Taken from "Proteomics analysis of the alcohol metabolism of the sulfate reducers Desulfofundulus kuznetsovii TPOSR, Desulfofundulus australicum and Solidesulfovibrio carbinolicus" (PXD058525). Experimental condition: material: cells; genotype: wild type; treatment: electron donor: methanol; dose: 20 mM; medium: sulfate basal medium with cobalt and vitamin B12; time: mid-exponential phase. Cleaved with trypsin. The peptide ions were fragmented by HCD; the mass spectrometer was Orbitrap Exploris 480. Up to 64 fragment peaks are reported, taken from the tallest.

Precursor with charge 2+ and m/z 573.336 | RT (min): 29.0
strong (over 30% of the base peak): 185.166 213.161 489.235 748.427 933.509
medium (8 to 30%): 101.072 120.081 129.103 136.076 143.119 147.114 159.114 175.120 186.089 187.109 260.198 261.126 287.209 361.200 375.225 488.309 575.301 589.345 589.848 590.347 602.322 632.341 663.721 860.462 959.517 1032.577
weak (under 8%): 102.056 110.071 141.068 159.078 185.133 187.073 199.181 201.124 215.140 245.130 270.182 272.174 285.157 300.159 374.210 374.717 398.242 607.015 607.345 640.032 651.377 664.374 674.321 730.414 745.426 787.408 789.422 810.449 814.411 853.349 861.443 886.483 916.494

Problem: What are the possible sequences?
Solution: LVGQPYLDLK
Chance of being right: 0.99

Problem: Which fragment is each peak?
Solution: imm. Q = 101.072, y1-H2O = 129.103, imm. Y = 136.076, y1 = 147.114, a2 = 185.166, internal-GQ = 186.089, b2 = 213.161, y2 = 260.198, internal-PY = 261.126, b3 = 270.182, internal-VGQ = 285.157, internal-PYL = 374.210, y6++ = 374.717, y3 = 375.225, b4 = 398.242, y4 = 488.309, internal-PYLD = 489.235, internal-PYLDL = 602.322, y5 = 651.377, y6-H2O = 730.414, y6 = 748.427, y8 = 933.509, y9 = 1032.577

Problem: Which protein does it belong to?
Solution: IMP cyclohydrolase (C3Y92_18775, A0A4P6I548, Solidesulfovibrio carbinolicus), residues 212 to 221.

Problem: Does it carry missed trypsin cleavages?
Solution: It has none.